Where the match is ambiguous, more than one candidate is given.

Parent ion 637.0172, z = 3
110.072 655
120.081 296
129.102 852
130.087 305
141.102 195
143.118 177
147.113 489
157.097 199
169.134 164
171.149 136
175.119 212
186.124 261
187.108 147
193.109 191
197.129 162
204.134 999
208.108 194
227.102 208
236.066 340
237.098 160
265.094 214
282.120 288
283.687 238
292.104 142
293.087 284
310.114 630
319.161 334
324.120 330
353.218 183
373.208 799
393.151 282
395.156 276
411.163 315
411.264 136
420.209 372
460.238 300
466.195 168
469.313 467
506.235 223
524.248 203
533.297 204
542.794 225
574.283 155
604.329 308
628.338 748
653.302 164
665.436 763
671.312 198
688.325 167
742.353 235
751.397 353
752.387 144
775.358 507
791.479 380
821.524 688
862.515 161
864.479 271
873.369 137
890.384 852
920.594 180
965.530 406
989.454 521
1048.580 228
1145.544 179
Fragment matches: 147.113 (y1 +K) | 373.208 (y3 +PE) | 187.108 (y3++) | 460.238 (y4 +S) | 574.283 (y5 +N) | 688.325 (y6 +N) | 775.358 (y7 +S) | 890.384 (y8 +D) | 989.454 (y9 +V) | 1145.544 (y11 +GV) | 186.124 (b1 +(cam)-K) | 469.313 (b4 +LGI) | 283.687 (b5++ +P) | 665.436 (b6 +V) | 821.524 (b8 +VG) | 411.264 (b8++) | 920.594 (b9 +V) | 129.102 (y1-H2O) | 130.087 (y1-NH3) | 141.102 (b2-H2O++) | 353.218 (PVVG internal)
Proposed peptide: (cam)-KLGIPVVGVVDSNNSPEK
Estimated confidence: 0.85
Elemental formula: C83H141N23O28
Monoisotopic mass: 1908.0316 Da
Precursor error: -1.0 ppm
Share of listed intensity explained: 40%
Bond coverage: 14 of 17
Precursor neutral mass: 1908.030 Da
Residues the ladder does not order: L2-I4, P16-E17

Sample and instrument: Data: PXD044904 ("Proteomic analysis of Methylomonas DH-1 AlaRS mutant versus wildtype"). The sample was taken from Methylomonas sp. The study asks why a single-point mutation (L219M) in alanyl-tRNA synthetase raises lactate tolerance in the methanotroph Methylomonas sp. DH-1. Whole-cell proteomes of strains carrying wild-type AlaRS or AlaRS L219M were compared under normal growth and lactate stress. Experimental condition: strain: DH-1; material: cells; medium: nitrate mineral salts medium with 20% methane. Protease: trypsin. Measured on Q Exactive Plus (HCD).